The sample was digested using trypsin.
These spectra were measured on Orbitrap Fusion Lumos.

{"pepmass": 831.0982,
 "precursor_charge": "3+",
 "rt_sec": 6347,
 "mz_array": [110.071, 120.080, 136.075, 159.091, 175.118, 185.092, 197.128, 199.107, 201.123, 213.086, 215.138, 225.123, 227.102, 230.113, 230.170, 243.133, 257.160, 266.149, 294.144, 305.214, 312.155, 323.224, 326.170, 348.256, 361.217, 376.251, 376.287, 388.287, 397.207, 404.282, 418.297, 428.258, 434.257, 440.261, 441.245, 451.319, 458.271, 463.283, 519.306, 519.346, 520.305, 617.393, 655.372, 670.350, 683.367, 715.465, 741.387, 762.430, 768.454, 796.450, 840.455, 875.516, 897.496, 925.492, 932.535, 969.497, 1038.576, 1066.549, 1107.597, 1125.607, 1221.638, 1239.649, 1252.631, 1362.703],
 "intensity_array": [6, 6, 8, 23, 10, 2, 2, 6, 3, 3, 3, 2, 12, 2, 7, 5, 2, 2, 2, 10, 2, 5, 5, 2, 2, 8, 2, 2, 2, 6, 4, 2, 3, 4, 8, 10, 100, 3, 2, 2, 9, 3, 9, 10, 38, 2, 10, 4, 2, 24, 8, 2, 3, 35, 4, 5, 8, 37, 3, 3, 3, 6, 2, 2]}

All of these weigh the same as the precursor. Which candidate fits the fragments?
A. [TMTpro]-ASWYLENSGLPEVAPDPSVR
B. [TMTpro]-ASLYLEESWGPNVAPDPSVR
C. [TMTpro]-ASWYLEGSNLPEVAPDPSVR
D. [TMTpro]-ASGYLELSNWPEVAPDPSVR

D. b and y ions matched: 11 for A, 8 for B, 11 for C and 18 for D.

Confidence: firm
Labelled peaks: 136.075 [Y immonium], 159.091 [W immonium], 175.118 [y1], 185.092 [internal-PS], 199.107 [internal-PE-CO], 201.123 [internal-LS], 213.086 [internal-PD], 215.138 [internal-LE-CO], 225.123 [internal-LE-H2O], 227.102 [internal-PE], 243.133 [internal-LE], 257.160 [y2-NH3], 305.214 [cleaved tag], 326.170 [internal-PEV], 348.256 [a1], 361.217 [y3], 376.251 [b1], 397.207 [internal-PEVA], 440.261 [y4-H2O], 441.245 [y4-NH3], 458.271 [y4], 463.283 [b2], 520.305 [b3], 655.372 [a4], 670.350 [y6], 683.367 [b4], 741.387 [y7], 768.454 [a5], 796.450 [b5], 840.455 [y8], 897.496 [a6], 925.492 [b6], 969.497 [y9], 1038.576 [b7], 1066.549 [y10], 1107.597 [b8-H2O], 1125.607 [b8], 1221.638 [b9-H2O], 1239.649 [b9], 1252.631 [y11]